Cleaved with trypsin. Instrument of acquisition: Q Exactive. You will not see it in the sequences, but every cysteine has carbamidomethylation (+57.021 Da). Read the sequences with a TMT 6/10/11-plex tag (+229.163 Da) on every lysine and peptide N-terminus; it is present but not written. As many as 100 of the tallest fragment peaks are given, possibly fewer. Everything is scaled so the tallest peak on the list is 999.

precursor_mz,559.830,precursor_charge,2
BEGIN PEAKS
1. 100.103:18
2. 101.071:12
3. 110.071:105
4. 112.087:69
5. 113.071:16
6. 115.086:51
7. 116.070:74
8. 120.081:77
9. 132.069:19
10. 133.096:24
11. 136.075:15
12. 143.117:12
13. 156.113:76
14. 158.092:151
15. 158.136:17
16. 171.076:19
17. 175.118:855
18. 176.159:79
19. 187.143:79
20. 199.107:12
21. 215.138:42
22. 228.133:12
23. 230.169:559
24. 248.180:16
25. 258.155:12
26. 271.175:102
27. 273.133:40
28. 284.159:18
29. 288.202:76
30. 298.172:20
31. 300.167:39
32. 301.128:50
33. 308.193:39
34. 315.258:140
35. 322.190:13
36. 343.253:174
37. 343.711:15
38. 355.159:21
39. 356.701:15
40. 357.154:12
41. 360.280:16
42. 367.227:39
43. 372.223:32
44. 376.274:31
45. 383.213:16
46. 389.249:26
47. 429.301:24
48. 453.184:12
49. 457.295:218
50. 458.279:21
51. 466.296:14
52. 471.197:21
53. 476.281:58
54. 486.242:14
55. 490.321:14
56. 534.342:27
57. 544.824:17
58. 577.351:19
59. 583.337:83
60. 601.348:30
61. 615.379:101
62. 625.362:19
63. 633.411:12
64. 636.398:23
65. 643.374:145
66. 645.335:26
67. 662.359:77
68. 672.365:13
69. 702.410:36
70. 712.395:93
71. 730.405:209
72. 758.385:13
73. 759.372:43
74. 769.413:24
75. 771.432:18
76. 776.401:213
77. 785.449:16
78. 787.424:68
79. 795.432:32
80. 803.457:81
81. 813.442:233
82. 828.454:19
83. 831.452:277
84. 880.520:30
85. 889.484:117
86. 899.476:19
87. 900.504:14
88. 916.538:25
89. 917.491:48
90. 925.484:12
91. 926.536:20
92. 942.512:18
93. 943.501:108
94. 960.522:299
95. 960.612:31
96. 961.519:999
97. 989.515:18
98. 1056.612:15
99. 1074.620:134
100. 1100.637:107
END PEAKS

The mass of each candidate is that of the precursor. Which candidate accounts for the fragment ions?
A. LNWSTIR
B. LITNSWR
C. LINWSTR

A - LNWSTIR.

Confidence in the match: confident, 99%
Matched peaks:
y1: 175.12
y2: 288.20
y3: 389.25
y4: 476.28
y5: 662.36
y6: 776.40
b1: 343.25
b2: 457.30
b3: 643.37
b4: 730.41
b5: 831.45
y1-NH3: 158.09
y2-NH3: 271.18
y3-NH3: 372.22
y5-NH3: 645.34
y6-H2O: 758.39
y6-NH3: 759.37
b3-H2O: 625.36
b4-H2O: 712.40
b5-H2O: 813.44
a1: 315.26
a2: 429.30
a3: 615.38
a4: 702.41
a5: 803.46
int(TI-CO): 187.14
int(TI): 215.14
int(NW-CO): 273.13
int(NW): 301.13
imm. R-NH3: 112.09
intact tag: 230.17